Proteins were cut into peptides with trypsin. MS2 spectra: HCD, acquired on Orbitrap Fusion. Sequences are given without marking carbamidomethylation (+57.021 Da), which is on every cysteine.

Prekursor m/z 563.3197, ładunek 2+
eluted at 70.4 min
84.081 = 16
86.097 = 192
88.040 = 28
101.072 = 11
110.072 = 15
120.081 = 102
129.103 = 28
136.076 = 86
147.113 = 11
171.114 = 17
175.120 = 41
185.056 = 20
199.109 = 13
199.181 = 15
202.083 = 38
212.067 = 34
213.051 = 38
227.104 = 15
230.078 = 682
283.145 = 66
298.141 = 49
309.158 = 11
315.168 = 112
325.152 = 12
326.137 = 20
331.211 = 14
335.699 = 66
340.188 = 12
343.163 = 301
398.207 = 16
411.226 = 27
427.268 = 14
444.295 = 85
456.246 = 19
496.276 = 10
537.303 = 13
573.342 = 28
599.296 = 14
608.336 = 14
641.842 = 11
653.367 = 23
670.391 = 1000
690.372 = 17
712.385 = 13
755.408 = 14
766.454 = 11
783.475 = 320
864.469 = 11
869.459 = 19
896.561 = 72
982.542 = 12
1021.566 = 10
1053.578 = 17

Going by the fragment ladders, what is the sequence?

Given a precursor m/z of 563.3197 and a charge of 2+, the neutral mass equals 1124.625 Da.

Reading from the C-terminal end, the y series starts at water plus a proton (19.018):
y1 175.120: +156.102 = R
y ion 331.211: +156.091 = a gap (could be R, or G + V, in either order)
y ion 444.295: +113.084 = L/I
y ion 573.342: +129.047 = E
y ion 670.391: +97.049 = P
y ion 783.475: +113.084 = L/I
y ion 896.561: +113.086 = L/I
End of the y ladder to MH+: 229.07 = a gap (could be D + N, in either order)

b ladder, read from the N-terminal end, beginning with a proton (1.007):
b2 230.078: +229.071 = a gap (could be D + N, in either order)
b3 343.163: +113.085 = L/I
b4 456.246: +113.083 = L/I

That gives [229.071 Da]LLPEL[156.091 Da]R; these steps do not settle the rest. L stands for leucine or isoleucine, which have the same mass.

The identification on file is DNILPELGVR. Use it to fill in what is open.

229.071 Da is DN, whose residues add up to 229.070.
156.091 Da is GV, whose residues add up to 156.090.
Total: 1124.619 Da calculated, 1124.625 Da from the precursor.

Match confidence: 99%
Assignments: 86.097 immonium L/I, 88.040 a1, 171.114 LG internal, 175.120 y1, 199.109 PE-CO internal, 202.083 a2, 212.067 b2-H2O, 213.051 b2-NH3, 227.104 PE internal, 230.078 b2, 315.168 a3, 325.152 b3-H2O, 326.137 b3-NH3, 331.211 y3, 335.699 y6^2, 340.188 LPE internal, 343.163 b3, 427.268 y4-NH3, 444.295 y4, 456.246 b4, 496.276 PELGV internal, 573.342 y5, 653.367 y6-NH3, 670.391 y6, 766.454 y7-NH3, 783.475 y7, 896.561 y8